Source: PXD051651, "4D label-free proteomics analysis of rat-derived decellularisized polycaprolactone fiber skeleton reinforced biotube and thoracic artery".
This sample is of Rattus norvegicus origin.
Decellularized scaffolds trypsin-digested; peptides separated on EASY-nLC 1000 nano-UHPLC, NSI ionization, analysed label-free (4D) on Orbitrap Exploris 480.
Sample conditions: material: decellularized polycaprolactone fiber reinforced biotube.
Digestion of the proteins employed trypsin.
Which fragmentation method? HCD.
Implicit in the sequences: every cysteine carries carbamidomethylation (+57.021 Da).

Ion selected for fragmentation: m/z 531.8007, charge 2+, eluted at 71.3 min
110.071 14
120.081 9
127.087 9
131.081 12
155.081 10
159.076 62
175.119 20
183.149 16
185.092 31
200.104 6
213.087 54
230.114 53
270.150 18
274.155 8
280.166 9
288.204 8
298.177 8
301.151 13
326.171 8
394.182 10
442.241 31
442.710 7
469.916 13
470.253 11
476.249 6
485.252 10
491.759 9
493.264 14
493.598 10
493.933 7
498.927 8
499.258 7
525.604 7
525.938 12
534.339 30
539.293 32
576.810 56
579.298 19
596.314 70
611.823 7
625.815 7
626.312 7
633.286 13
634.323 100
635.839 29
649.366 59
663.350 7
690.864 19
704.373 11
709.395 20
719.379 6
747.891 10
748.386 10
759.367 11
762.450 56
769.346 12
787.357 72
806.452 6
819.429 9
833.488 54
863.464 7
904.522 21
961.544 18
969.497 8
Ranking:
1. TGAALDFVLR (confidence 99%)
Calculated mass: 1061.5869 Da
Error: -0.1 ppm
Explained intensity: 32%
Cleavages seen: 8 of 9
Residues the ladder does not order: F7-V8
Peak identities:
175.12 → y1
288.20 → y2
534.34 → y4
649.37 → y5
762.45 → y6
833.49 → y7
904.52 → y8
961.54 → y9
159.08 → b2
230.11 → b3
301.15 → b4
131.08 → a2
200.10 → int GAA
120.08 → F immonium